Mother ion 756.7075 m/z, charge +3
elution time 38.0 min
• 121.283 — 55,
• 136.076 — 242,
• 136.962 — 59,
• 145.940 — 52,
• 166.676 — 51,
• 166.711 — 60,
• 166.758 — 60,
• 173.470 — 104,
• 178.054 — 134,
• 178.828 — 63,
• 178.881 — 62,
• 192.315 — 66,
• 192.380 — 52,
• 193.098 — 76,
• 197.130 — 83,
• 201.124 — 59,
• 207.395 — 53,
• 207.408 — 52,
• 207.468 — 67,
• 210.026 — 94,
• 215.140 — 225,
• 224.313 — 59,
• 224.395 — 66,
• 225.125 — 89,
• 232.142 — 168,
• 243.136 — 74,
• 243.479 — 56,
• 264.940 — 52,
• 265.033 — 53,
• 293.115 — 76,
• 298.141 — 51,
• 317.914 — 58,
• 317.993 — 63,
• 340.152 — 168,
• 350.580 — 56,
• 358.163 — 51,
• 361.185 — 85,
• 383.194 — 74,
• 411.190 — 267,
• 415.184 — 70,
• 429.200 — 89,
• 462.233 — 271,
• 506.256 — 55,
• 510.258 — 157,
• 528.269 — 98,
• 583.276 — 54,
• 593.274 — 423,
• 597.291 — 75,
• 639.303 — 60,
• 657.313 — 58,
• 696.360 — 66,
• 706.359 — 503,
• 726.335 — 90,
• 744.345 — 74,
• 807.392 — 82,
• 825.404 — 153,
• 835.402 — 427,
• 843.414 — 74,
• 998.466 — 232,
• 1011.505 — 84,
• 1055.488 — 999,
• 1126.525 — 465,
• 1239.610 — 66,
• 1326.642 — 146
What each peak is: 136.076 imm. Y, 201.124 int(SL), 215.140 a2, 225.125 b2-H2O, 232.142 y2, 243.136 b2, 293.115 int(YE), 340.152 b3-H2O, 358.163 b3, 361.185 y3, 411.190 b4-H2O, 415.184 int(DAVE), 429.200 b4, 462.233 y4, 510.258 b5-H2O, 528.269 b5, 593.274 y5, 639.303 b6-H2O, 657.313 b6, 706.359 y6, 726.335 b7-H2O, 744.345 b7, 825.404 b8-H2O, 835.402 y7, 843.414 b8, 998.466 y8, 1011.505 b10-H2O, 1055.488 y9, 1126.525 y10, 1239.610 y11, 1326.642 y12
Peptide call: EIDAVESVVSLAGYEIMTEGR (confident)
Mods: none
Formula: C97H158N24O36S
Calculated mass: 2267.0991 Da
Precursor error: +0.7 ppm
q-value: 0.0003
Protein: Efflux pump membrane transporter BepE (acrB, Q1Q0X7)
Neutral mass: 2267.101 Da
Order not fixed by the main ion series: E1-I2, G20-R21

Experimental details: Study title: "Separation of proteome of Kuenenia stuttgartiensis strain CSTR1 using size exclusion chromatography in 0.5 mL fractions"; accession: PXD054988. The origin of the sample is Candidatus Kuenenia stuttgartensis. Sample details: run type: fraction series; strain: CSTR1; material: cell extract; extract: size exclusion fraction F3 (0.5 mL); fraction: F3. The digestion used trypsin. Instrument and fragmentation method: Orbitrap Fusion, HCD.